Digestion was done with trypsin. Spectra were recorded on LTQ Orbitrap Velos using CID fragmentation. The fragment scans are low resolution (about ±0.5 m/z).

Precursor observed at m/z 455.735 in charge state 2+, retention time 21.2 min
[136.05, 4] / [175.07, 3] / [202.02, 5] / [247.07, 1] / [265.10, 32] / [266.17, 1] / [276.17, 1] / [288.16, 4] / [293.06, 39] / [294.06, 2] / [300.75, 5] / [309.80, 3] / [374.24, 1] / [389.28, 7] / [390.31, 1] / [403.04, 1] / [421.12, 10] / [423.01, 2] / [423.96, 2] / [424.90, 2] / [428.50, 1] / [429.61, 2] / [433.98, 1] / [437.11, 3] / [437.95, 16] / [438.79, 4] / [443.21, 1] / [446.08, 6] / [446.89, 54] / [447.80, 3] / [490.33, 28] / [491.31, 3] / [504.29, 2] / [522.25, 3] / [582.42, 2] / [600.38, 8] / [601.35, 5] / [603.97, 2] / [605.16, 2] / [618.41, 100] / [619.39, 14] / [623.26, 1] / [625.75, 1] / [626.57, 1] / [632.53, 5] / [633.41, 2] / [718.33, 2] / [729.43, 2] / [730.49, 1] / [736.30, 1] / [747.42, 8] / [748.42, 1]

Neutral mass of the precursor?
Neutral mass: 909.455 Da; formula: (m/z − 1.00728) × 2.

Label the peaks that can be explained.
y1 at 175.07, y3 at 389.28, y4 at 490.33, y5 at 618.41, y5²⁺ at 309.80, y6 at 747.42, b2 at 293.06, b3 at 421.12, b4 at 522.25, y5-H2O at 600.38, a2 at 265.10, precursor-H2O²⁺ at 446.89, y3 isotope at 390.31, y4 isotope at 491.31, y5 isotope at 619.39, y6 isotope at 748.42

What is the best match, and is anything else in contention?
1) YEQTITR 0.98

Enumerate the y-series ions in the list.
y1, y3, y4, y5 and y6.

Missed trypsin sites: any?
Zero missed sites.